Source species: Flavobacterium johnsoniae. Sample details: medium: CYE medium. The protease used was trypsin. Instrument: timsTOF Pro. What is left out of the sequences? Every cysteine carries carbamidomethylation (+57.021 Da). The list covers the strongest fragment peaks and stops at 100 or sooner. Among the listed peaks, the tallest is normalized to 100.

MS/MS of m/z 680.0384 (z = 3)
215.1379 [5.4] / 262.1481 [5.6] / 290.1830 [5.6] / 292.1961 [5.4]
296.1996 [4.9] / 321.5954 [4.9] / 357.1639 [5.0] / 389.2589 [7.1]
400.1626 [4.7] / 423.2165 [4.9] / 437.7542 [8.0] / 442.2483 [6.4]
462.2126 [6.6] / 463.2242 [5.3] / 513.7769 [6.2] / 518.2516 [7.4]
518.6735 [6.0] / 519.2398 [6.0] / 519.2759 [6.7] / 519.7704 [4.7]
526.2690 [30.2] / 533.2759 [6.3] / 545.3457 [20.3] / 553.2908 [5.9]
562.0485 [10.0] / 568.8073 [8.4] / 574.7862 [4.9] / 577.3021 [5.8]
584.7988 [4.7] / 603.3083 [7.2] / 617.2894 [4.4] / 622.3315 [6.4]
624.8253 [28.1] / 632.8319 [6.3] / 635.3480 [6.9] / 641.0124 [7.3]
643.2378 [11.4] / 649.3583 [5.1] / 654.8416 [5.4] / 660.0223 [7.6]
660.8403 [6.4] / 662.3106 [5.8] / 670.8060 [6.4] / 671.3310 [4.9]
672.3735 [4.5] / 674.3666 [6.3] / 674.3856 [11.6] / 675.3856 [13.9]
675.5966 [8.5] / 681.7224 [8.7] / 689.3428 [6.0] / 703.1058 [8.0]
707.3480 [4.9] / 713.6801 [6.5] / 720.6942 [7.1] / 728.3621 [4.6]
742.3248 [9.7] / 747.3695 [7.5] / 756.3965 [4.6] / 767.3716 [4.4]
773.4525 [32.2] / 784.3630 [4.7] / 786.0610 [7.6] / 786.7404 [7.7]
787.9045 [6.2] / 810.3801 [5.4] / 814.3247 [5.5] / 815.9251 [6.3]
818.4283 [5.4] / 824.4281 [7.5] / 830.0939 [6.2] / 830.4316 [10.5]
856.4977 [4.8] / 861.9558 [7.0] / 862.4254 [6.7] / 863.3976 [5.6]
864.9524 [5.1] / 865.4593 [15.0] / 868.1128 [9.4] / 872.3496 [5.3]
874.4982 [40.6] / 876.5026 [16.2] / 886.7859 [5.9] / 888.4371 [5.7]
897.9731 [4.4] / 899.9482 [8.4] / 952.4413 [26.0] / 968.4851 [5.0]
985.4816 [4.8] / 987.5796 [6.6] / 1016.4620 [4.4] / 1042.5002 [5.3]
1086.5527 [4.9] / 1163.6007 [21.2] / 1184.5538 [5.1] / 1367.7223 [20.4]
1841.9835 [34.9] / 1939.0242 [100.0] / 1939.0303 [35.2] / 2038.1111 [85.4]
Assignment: VPLVFDHNEITVEEIKR (prob. 99%)
PTMs: none
Calculated mass: 2037.0895 Da
Explained intensity: 36%
Backbone bonds with an ion: 9 of 16
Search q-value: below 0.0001
Organism: Flavobacterium johnsoniae
Annotated peaks: internal-FDH at 400.1626, y7++ at 437.7542, b9++ at 526.2690, y4 at 545.3457, b11-NH3++ at 624.8253, prec-NH3+++ at 674.3666, y5 at 674.3856, y6 at 773.4525, y7-H2O at 856.4977, y14++ at 864.9524, y7 at 874.4982, y8 at 987.5796, y11 at 1367.7223, y15 at 1841.9835, y16 at 1939.0303, prec at 2038.1111